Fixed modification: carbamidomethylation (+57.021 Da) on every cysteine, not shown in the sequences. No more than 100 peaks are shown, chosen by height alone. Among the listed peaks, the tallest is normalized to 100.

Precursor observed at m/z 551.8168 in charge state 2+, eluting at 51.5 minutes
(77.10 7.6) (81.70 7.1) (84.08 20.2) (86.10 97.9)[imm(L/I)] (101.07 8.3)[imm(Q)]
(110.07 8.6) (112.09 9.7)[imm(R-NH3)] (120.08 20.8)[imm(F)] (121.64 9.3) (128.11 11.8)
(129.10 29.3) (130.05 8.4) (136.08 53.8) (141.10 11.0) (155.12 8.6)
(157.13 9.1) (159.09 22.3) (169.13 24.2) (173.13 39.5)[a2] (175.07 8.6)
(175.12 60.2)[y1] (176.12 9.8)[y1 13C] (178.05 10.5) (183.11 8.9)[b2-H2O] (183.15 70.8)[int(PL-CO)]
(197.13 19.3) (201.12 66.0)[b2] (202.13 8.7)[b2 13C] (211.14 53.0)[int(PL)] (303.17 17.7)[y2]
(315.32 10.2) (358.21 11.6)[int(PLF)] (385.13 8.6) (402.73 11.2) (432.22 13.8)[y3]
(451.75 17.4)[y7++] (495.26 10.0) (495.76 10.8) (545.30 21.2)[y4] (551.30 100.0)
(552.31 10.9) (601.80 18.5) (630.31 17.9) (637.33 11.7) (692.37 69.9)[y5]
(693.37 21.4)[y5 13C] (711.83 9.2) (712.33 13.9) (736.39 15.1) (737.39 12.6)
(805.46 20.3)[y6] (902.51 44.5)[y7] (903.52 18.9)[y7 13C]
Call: VTPLFLEQR
Conf.: 99%
Modifications: none
Chemical formula: C51H83N13O14
Cleavages seen: 7 of 8
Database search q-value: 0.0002
Protein match: Zn(2)-C6 fungal-type domain-containing protein (ASPBRDRAFT_53986, A0A1L9UQG1)
Residues: 736-744
Protein's organism: Aspergillus brasiliensis
Residues the ladder does not order: V1-T2

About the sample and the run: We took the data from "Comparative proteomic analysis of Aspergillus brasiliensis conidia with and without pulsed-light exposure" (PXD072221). This sample is of Aspergillus brasiliensis CBS 101740 origin. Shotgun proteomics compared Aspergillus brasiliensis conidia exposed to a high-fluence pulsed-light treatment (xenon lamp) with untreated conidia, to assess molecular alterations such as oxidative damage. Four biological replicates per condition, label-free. Proteins briefly migrated in SDS-PAGE, excised as a single band, cysteines alkylated, trypsin digested; label-free LC-MS/MS on a Q Exactive HF. Enzymatic digestion was performed using trypsin. Acquisition was done on Q Exactive HF.